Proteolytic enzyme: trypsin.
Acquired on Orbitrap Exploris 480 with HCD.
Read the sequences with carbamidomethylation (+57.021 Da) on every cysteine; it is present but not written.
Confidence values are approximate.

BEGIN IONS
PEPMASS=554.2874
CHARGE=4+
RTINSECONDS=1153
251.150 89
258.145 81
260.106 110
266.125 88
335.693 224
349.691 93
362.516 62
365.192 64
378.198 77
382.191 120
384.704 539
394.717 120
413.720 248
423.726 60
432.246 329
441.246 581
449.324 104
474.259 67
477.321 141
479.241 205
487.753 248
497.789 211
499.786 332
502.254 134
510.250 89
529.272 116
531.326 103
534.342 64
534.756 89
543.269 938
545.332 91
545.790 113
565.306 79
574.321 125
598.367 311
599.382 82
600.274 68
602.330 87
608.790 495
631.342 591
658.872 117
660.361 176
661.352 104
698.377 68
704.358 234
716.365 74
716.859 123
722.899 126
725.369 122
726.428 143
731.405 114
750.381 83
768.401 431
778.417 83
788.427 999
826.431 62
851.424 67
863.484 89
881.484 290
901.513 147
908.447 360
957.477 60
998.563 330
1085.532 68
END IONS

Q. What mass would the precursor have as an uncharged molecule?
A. 2213.120 Da, the result of (m/z minus 1.00728) times 4.

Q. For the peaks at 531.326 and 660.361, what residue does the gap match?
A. Observed 129.035, residue mass 129.043, matched to glutamate (E).

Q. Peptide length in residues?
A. Its length is 19 residues.

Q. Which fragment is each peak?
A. 531.326 -> y4, 660.361 -> y5, 731.405 -> y6, 788.427 -> y7, 394.717 -> y7(2+), 901.513 -> y8, 998.563 -> y9, 499.786 -> y9(2+), 565.306 -> y10(2+), 365.192 -> b3, 502.254 -> b4, 698.377 -> b6, 349.691 -> b6(2+), 826.431 -> b7, 413.720 -> b7(2+), 957.477 -> b8, 479.241 -> b8(2+), 1085.532 -> b9, 543.269 -> b9(2+), 362.516 -> b9(3+), 608.790 -> b10(2+), 534.756 -> b9-NH3(2+), 474.259 -> a4, 260.106 -> int(QM)

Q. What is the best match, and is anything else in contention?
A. {"LNHHPVQMQMPIGAEDRLK": 0.99}

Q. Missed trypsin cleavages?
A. The enzyme failed to cut after R17, giving a count of 1.